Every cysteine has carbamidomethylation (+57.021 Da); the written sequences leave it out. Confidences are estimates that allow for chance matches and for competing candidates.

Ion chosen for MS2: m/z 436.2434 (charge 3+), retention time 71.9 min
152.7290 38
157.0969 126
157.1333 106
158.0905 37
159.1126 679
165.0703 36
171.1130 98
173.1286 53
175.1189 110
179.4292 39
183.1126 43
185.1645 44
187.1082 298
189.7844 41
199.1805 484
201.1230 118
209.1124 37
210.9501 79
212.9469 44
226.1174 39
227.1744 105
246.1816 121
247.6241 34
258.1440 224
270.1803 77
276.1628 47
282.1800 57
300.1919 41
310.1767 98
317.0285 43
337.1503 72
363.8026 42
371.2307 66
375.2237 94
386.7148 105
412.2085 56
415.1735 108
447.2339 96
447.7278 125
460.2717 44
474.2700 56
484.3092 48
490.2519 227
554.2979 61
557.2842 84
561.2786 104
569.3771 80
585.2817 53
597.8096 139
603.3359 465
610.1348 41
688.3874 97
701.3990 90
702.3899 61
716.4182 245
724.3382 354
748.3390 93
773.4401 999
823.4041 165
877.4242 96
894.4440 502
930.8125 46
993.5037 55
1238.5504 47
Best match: ILSVAVYNHYK
Posterior probability: 99%
Other candidates: n/a
Monoisotopic mass: 1305.7081 Da
Precursor error: +0.2 ppm
Cleavages seen: 8 of 10
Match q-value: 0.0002
Neutral mass: 1305.708 Da
Identified fragments: y7 at 894.4440; a2 at 199.1805; y5 at 724.3382; internal-SVA at 258.1440; y6 at 823.4041; y7(2+) at 447.7278; internal-YNH at 415.1735; b2 at 227.1744; y4 at 561.2786; y2 at 310.1767; y7-NH3 at 877.4242; y3 at 447.2339; internal-LSVA at 371.2307; internal-LSV-H2O at 282.1800; y6(2+) at 412.2085; y8 at 993.5037; b5 at 484.3092; internal-LSV at 300.1919
Apparently also in the isolation window: VGLIDEVK (2+), giving b2 at 157.0969; y2 at 246.1816; b3 at 270.1803; y3 at 375.2237; y4 at 490.2519; y5 at 603.3359; y6 at 716.4182; y7 at 773.4401

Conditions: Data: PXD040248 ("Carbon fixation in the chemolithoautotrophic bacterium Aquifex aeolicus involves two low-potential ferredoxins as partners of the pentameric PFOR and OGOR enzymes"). The sample comes from Aquifex aeolicus. Sample conditions: strain: VF5; material: cells; medium: SME mineral medium with H2/CO2 and thiosulfate; time: late exponential phase; extract: soluble fraction. Proteins were subjected to digestion with trypsin. The peptide ions were fragmented by HCD; the mass spectrometer was Q Exactive.